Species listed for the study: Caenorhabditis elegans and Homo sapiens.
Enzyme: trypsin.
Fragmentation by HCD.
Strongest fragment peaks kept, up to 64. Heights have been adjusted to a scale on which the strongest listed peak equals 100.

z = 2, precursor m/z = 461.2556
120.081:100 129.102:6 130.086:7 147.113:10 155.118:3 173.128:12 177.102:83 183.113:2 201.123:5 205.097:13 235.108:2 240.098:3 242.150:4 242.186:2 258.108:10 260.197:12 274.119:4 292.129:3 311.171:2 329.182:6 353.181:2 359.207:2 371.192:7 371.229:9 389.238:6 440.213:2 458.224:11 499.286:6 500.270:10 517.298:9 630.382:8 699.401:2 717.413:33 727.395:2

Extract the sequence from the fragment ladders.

The uncharged mass of the precursor at m/z 461.2556 (2+) is 920.497 Da.

For the y series, read from the C-terminus and start from water plus a proton (19.018):
y1 147.113: +128.095 = K
y2 260.197: +113.084 = L/I
y3 389.238: +129.041 = E
y4 517.298: +128.060 = Q
y5 630.382: +113.084 = L/I
y6 717.413: +87.031 = S
Final y -> MH+: 204.09 = a gap (could be F + G, in either order)

b series (read from the N-terminus; start 1.007, a proton):
b2 205.097: +204.090 = a gap (could be F + G, in either order)
b3 292.129: +87.032 = S

That gives [204.090 Da]SLQELK; these steps do not settle the rest. L is written for L/I.

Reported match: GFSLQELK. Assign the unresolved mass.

The gap of 204.090 is GF, calculated 204.090.
Calculated mass 920.497 Da; observed 920.497 Da.

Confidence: 99%
Marked peaks: [(120.081, "Imm-F"), (129.102, "y1-H2O"), (130.086, "y1-NH3"), (147.113, "y1"), (173.128, "internal-SL-CO"), (177.102, "a2"), (183.113, "internal-SL-H2O"), (201.123, "internal-SL"), (205.097, "b2"), (235.108, "internal-FS"), (240.098, "internal-QE-H2O"), (242.150, "internal-LQ"), (242.186, "y2-H2O"), (258.108, "internal-QE"), (260.197, "y2"), (274.119, "b3-H2O"), (292.129, "b3"), (311.171, "internal-SLQ-H2O"), (329.182, "internal-SLQ"), (353.181, "internal-LQE-H2O"), (359.207, "y6 2+"), (371.192, "internal-LQE"), (371.229, "y3-H2O"), (389.238, "y3"), (458.224, "internal-SLQE"), (499.286, "y4-H2O"), (500.270, "y4-NH3"), (517.298, "y4"), (630.382, "y5"), (699.401, "y6-H2O"), (717.413, "y6")]